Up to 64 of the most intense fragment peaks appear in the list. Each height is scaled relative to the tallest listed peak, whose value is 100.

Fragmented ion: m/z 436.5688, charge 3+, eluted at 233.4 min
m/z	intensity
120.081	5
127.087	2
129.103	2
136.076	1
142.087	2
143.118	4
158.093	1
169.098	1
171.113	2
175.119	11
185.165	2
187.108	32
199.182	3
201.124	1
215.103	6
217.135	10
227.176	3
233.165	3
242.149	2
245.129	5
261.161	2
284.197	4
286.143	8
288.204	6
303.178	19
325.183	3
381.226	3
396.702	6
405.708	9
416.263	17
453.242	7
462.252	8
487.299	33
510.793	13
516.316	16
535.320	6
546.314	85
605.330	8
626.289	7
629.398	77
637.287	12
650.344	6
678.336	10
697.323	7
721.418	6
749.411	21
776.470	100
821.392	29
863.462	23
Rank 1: DVAVLLADALQR, carrying an aluminium ion in place of three protons (+23.958 Da) at an undetermined site
Match probability: 0.90
Also possible: none
Protein match: Hexokinase (HXK, Q969A8)
Location: 203-214
Protein's organism: Toxoplasma gondii
Neutral mass: 1306.685 Da
Fragment matches:
- y1-NH3, 158.093
- y1, 175.119
- a2, 187.108
- b2, 215.103
- internal AVL, 284.197
- b3, 286.143
- y2, 303.178
- y7-H2O^2, 396.702
- y7^2, 405.708
- y3, 416.263
- y8-H2O^2, 453.242
- y8^2, 462.252
- y4, 487.299
- y5, 626.289
- y6, 697.323
- b8, 821.392

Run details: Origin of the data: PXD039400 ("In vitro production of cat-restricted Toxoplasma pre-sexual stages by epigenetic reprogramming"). The study's record names Homo sapiens and Toxoplasma gondii RH. Sample conditions: strain: RH AP2XII-1 mAID / AP2XI-2 mAID; material: infected human foreskin fibroblast cells; genotype: AP2XII-1 and AP2XI-2 conditional double knockdown (auxin-inducible degron); treatment: indole-3-acetic acid (AP2 depletion); time: 48 h; medium: DMEM with 10% fetal bovine serum. The digest was prepared with trypsin. These spectra were measured on Q Exactive HF.